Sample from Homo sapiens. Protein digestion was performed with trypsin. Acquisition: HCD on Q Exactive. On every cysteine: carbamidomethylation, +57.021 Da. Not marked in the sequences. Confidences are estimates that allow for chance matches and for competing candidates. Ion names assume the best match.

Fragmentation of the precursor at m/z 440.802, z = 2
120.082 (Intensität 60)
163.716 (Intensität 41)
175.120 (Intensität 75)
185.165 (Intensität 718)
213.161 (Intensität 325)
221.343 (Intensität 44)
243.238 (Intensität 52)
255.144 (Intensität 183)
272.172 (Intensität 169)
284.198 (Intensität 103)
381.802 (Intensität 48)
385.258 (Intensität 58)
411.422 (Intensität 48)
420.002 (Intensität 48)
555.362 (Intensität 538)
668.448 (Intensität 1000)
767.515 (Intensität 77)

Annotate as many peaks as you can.
  175.120 y1
  272.172 y2
  385.258 y3
  555.362 y5
  668.448 y6
  767.515 y7
  213.161 b2
  255.144 y2-NH3
  185.165 a2
  284.198 internal LGL

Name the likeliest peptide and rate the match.
IVLGLLPR
Estimated probability: 99%

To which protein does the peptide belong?
Platelet-activating factor acetylhydrolase IB subunit alpha2 (PAFAH1B2, P68402), residues 135 to 142.

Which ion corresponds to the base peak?
The ion y6 accounts for m/z 668.448: the last 6 residues (LGLLPR), charge 1+.